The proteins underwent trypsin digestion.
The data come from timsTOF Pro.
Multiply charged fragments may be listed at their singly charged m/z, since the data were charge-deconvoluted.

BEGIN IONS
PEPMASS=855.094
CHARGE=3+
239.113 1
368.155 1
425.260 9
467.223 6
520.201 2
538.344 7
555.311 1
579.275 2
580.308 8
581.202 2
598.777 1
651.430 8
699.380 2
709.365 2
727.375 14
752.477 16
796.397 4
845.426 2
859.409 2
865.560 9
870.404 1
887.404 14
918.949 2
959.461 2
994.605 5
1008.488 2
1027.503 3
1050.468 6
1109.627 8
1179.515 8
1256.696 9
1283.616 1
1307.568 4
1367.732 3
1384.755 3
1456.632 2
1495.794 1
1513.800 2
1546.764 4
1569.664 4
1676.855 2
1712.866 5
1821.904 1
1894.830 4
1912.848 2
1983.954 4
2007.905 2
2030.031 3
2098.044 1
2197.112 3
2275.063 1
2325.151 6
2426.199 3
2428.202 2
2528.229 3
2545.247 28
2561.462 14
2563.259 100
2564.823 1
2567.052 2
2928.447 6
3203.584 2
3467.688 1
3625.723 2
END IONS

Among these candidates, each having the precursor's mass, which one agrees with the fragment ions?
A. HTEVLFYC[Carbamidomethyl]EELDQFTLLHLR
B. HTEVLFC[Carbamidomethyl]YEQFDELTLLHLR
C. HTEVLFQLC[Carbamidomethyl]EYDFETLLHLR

Best fit: B
Series b and y, matched ions: 18 for A, 26 for B and 14 for C.

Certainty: high, 99%
What each peak is: 425.260 = y3; 538.344 = y4; 651.430 = y5; 752.477 = y6; 865.560 = y7; 994.605 = y8; 1109.627 = y9; 1256.696 = y10; 1384.755 = y11; 1513.800 = y12; 1676.855 = y13; 918.949 = y14++; 1983.954 = y15; 2325.151 = y18; 2426.199 = y19; 239.113 = b2; 368.155 = b3; 467.223 = b4; 580.308 = b5; 727.375 = b6; 887.404 = b7; 1050.468 = b8; 1179.515 = b9; 1307.568 = b10; 1569.664 = b12; 1912.848 = b15; 1367.732 = y11-NH3; 1495.794 = y12-H2O; 709.365 = b6-H2O; 1894.830 = b15-H2O; 2007.905 = b16-H2O; 699.380 = a6; 859.409 = a7; 2563.259 = parent; 520.201 = internal-EQFD; 581.202 = internal-C[Carbamidomethyl]YEQ